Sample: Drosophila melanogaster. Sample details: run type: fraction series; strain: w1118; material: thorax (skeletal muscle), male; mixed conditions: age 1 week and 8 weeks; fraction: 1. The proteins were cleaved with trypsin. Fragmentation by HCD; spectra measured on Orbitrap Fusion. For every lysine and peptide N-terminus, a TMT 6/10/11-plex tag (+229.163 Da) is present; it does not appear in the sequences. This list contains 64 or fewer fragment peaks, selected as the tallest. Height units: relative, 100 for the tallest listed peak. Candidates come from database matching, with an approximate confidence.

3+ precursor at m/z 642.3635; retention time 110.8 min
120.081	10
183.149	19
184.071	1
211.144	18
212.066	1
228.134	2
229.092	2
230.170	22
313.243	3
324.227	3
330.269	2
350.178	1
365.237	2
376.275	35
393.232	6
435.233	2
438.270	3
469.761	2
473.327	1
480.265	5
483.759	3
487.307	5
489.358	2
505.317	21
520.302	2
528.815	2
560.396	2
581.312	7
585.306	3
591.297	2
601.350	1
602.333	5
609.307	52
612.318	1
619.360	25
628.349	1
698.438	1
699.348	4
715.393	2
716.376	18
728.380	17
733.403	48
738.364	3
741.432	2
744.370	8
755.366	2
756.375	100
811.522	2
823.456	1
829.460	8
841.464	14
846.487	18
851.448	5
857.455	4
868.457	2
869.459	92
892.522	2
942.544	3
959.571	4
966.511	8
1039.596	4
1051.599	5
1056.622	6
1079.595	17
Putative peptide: YSEFLPLINNEK (confidence 0.99)
Formula: C84[13C]8H143N17[15N]2O25
Precursor mass error: -1.3 ppm
Share of listed intensity explained: 92%
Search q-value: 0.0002
Neutral mass: 1924.069 Da
Residues the ladder does not order: none
What each peak is: 376.275 y1, 505.317 y2, 619.360 y3, 733.403 y4, 846.487 y5, 959.571 y6, 1056.622 y7, 528.815 y7 2+, 393.232 b1, 480.265 b2, 609.307 b3, 756.375 b4, 869.459 b5, 966.511 b6, 1079.595 b7, 487.307 y2-H2O, 601.350 y3-H2O, 602.333 y3-NH3, 715.393 y4-H2O, 716.376 y4-NH3, 829.460 y5-NH3, 942.544 y6-NH3, 1039.596 y7-NH3, 520.302 y7-NH3 2+, 591.297 b3-H2O, 738.364 b4-H2O, 851.448 b5-H2O, 365.237 a1, 581.312 a3, 728.380 a4, 841.464 a5, 1051.599 a7, 183.149 int LP-CO, 211.144 int LP, 228.134 int IN, 229.092 int NN, 324.227 int LPL, 438.270 int PLIN, 120.081 immonium F, 230.170 whole tag